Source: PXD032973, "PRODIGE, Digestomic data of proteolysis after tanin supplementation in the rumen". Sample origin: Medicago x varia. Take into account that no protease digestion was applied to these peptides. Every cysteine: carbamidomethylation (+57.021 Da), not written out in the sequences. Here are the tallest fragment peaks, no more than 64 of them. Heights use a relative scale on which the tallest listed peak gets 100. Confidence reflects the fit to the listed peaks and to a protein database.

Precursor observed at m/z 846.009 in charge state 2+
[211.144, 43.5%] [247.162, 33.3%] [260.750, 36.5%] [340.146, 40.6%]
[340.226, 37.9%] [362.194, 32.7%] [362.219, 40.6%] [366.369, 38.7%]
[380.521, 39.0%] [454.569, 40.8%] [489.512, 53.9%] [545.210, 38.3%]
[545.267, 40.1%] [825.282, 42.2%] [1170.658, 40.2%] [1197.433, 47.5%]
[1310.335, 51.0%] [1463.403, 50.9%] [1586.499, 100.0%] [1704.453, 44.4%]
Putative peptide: unknown